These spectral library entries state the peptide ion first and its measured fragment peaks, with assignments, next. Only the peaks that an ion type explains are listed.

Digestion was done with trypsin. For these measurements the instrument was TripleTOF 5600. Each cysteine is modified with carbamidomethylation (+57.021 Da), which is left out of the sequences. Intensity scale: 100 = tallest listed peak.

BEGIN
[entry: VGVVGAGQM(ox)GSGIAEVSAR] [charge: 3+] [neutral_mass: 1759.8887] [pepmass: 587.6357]
m/z       INTENSITY label
=============================
157.095   6         b2
171.112   7         internal GI
175.116   10        y1
201.085   9         internal AE
228.173   7         a3
229.131   5         y2-NH3
256.163   26        b3
300.157   7         internal AEV
327.240   18        a4
333.185   22        y3
355.235   9         b4
387.189   4         internal AEVS
432.256   42        y4
483.293   9         b6
543.294   5         y5-H2O
561.297   47        y5
632.335   100       y6
668.380   10        b8
703.826   6         y15++
744.362   5         y16-H2O++
745.421   10        y7
753.379   6         y16++
802.443   27        y8
815.412   11        b9
928.491   8         y10-H2O
942.448   5         b11-NH3
946.504   27        y10
959.462   6         b11
998.477   11        b12-H2O
1016.486  15        b12
1129.587  9         b13
1200.609  7         b14
1278.618  6         y13
1515.757  5         b17
END
Assignment confidence: almost certain

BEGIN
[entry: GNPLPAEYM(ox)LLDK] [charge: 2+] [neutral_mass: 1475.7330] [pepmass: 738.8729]
m/z       INTENSITY label
=============================
147.111   2         y1
172.072   5         b2
241.130   7         a3
252.102   4         b3-NH3
262.142   4         y2
269.124   20        b3
298.141   5         internal PAE
354.214   17        a4
365.183   11        b4-NH3
382.210   20        b4
461.201   3         internal PAEY
539.263   2         y9-H2O++
608.242   4         internal PAEYM(ox)
635.334   2         y5
927.455   4         y7
998.497   4         y8
1095.540  93        y9
1208.613  3         y10
1305.673  24        y11
1476.739  100       p
END
Assignment confidence: almost certain

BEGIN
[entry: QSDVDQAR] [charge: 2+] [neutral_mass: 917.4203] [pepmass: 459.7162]
m/z       INTENSITY label
=============================
175.119   15        y1
246.156   39        y2
313.114   17        b3-H2O
357.192   15        y3-NH3
374.211   59        y3
472.221   16        y4-NH3
489.239   100       y4
527.217   15        b5-H2O
588.306   39        y5
703.336   36        y6
772.351   10        y7-H2O
790.355   21        y7
END
Assignment confidence: almost certain